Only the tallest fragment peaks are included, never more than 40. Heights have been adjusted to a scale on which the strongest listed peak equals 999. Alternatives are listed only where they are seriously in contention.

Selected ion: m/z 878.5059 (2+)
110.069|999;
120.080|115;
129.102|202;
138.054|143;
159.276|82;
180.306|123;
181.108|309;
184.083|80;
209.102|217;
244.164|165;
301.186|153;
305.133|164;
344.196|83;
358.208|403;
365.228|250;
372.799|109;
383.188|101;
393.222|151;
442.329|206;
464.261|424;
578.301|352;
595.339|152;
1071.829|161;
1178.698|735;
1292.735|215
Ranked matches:
- LAAHANPGLDIVLIGGPK: 0.90
Chemical formula: C80H134N22O22; Calculated mass: 1755.0043 Da; Share of listed intensity explained: 79%; Backbone bonds with an ion: 6 of 17; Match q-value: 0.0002; Source protein: Glycine reductase (HMPREF9195_01245, A0AA87NS86); Protein positions: 50-67; Residues the ladder does not order: L1-H4, P7-I14, P17-K18
Identified fragments:
* 110.069 = imm H
* 129.102 = y1-H2O
* 181.108 = internal AH-CO
* 209.102 = internal AH
* 244.164 = y2
* 301.186 = y3
* 358.208 = y4
* 365.228 = a4
* 383.188 = internal PGLD
* 393.222 = b4
* 464.261 = b5
* 578.301 = b6
* 595.339 = internal PGLDIV
* 1178.698 = y12
* 1292.735 = y13

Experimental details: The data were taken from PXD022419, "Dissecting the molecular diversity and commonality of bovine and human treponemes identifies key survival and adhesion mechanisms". Recorded for this sample: material: cell pellet. The enzyme used for digestion was trypsin. These spectra were measured on Q Exactive.